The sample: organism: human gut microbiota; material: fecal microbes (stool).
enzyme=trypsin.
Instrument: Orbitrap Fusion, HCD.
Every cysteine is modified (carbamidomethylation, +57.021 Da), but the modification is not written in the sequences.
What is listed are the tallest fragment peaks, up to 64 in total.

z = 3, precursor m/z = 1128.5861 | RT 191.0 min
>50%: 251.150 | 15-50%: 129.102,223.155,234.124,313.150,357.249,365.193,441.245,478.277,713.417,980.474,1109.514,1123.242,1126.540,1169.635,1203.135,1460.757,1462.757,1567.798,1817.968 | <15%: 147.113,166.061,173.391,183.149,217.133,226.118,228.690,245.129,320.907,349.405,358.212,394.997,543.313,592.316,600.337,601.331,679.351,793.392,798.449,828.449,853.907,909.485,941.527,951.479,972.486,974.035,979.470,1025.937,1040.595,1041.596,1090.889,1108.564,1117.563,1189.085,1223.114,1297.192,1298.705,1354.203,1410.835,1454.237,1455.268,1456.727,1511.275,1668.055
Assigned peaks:
147.11 y1
357.25 y3
543.31 y5
600.34 y6
713.42 y7
828.45 y8
941.53 y9
1040.60 y10
1169.64 y11
1460.76 y13
1817.97 y16
909.49 y16 2+
1203.14 y22 2+
1090.89 y29 3+
251.15 b2
365.19 b3
478.28 b4
592.32 b5
679.35 b6
793.39 b7
979.47 b8
1126.54 b9
129.10 y1-H2O
1109.51 b9-NH3
223.16 a2
951.48 a8
217.13 internal FP-CO
226.12 internal PAG
245.13 internal FP
313.15 internal PAGS
358.21 internal PFI
441.25 internal PAGSK
1041.60 y10 M+1
Shortlist:
1) LHNLNSNWFPAGSKPFIYQEVIDLGGEPIK	0.99
PTMs: none
Calculated monoisotopic mass: 3382.7350 Da
Intensity explained: 64%
Backbone bonds with an ion: 20 of 29
Precursor neutral mass: 3382.736 Da
Order not fixed by the main ion series: P10-K14, P15-I17, Y18-Q19, G26-E27, P28-I29